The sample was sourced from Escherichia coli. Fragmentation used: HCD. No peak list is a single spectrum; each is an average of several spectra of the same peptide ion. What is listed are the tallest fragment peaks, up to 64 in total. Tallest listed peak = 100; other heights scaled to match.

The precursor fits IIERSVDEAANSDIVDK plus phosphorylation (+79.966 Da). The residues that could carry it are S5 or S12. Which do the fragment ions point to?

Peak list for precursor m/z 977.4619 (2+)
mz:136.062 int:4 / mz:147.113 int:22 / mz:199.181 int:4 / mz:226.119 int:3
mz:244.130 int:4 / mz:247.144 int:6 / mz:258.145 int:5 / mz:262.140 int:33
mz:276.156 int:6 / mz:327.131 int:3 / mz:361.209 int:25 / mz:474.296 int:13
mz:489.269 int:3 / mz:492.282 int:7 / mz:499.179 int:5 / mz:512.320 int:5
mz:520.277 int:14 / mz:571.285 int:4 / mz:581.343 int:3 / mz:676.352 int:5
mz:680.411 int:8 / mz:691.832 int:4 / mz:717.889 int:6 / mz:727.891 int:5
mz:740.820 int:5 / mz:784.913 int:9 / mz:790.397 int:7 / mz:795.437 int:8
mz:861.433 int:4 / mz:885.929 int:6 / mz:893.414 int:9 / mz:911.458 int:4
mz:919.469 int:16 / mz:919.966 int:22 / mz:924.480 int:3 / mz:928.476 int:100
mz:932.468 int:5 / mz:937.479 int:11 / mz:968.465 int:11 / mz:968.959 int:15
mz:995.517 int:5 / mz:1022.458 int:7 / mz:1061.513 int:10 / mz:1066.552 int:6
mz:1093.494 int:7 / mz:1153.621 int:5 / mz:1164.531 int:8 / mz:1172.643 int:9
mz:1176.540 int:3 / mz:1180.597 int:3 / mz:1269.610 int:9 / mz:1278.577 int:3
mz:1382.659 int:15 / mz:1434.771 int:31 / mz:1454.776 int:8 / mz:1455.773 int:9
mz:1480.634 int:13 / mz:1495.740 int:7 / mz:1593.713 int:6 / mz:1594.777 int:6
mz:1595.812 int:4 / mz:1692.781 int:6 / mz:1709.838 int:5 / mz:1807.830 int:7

Position of the modification: S5. Written out: IIERS(ph)VDEAANSDIVDK. The modification must be on S5, not on S12, to fit b7 at 893.414, y10 at 1061.513 and b10 at 1164.531.

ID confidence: 99%
Fragment ions:
y1	147.113
a2	199.181
y2-H2O	244.130
y2	262.140
y3	361.209
y4	474.296
b4	512.320
b5-H3PO4	581.343
y6	676.352
b6-H3PO4	680.411
b13-H3PO4 2+	691.832
b13 2+	740.820
y7	790.397
b7-H3PO4	795.437
y8	861.433
b7	893.414
b8-H3PO4	924.480
parent-H3PO4 2+	928.476
y9	932.468
parent-H2O 2+	968.465
parent-NH3 2+	968.959
b9-H3PO4	995.517
b8	1022.458
y10	1061.513
b10-H3PO4	1066.552
b9	1093.494
b10	1164.531
y11	1176.540
b11-H3PO4	1180.597
b11	1278.577
b13-H3PO4	1382.659
b13	1480.634
b14-H3PO4	1495.740
b14	1593.713
b15	1692.781
b16-H3PO4	1709.838